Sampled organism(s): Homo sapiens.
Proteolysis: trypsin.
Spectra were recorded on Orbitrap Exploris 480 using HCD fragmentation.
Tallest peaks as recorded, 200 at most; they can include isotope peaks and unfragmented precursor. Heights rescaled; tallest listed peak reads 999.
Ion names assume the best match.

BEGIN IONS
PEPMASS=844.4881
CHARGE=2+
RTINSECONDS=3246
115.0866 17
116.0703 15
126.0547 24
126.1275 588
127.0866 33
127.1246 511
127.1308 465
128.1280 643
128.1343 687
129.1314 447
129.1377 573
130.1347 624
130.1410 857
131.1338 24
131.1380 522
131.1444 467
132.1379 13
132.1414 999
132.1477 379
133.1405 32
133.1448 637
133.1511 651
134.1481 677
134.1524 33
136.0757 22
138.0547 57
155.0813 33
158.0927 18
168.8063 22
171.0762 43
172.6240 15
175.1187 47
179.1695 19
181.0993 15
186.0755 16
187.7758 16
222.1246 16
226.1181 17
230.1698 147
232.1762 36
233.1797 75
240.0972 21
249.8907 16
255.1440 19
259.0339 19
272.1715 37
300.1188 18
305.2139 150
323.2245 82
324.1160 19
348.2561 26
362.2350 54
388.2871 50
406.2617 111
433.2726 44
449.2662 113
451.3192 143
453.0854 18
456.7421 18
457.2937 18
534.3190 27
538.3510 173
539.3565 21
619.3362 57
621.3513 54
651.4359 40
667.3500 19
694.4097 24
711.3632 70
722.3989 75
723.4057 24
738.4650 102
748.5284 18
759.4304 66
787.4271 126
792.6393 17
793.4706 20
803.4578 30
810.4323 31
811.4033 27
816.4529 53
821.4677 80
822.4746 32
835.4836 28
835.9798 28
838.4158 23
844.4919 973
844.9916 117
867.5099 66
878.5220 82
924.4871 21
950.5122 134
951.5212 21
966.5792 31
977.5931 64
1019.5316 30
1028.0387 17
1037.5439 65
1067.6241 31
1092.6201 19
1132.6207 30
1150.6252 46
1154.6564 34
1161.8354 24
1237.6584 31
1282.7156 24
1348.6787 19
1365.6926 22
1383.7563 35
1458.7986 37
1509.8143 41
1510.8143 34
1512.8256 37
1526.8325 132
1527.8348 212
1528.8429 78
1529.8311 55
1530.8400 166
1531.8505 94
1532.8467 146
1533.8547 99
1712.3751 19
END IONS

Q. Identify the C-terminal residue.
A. Residue: lysine (K).

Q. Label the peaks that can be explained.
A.
reporter ion	126.1275
reporter ion	127.1246
reporter ion	127.1308
reporter ion	128.1280
reporter ion	128.1343
reporter ion	129.1314
reporter ion	129.1377
reporter ion	130.1347
reporter ion	130.1410
reporter ion	131.1338
reporter ion	131.1380
reporter ion	131.1444
reporter ion	132.1379
reporter ion	132.1414
reporter ion	132.1477
reporter ion	133.1405
reporter ion	133.1448
reporter ion	133.1511
reporter ion	134.1481
reporter ion	134.1524
whole tag	305.2139
b1	406.2617
y1	451.3192
b2	534.3190
y2	538.3510
y2+i	539.3565
b3	621.3513
y3	651.4359
b4	722.3989
b4+i	723.4057
y4	738.4650
a5	793.4706
b5-H2O	803.4578
b5	821.4677
b5+i	822.4746
p-H2O^2	835.4836
p-H2O^2+i	835.9798
p^2	844.4919
p^2+i	844.9916
y5	867.5099
b6	950.5122
b6+i	951.5212
y6	966.5792
b7-H2O	1019.5316
b7	1037.5439
y7	1067.6241
b8-H2O	1132.6207
b8	1150.6252
y8	1154.6564
b9	1237.6584
y9	1282.7156

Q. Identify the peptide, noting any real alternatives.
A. (tmtpro)-TQSTVESLSK(tmtpro), 0.99

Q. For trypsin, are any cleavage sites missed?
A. Missed cleavages: none.

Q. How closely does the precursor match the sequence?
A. Expected m/z 844.4897; deviation -1.9 ppm.

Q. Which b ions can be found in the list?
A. b1, b2, b3, b4, b5, b6, b7, b8 and b9.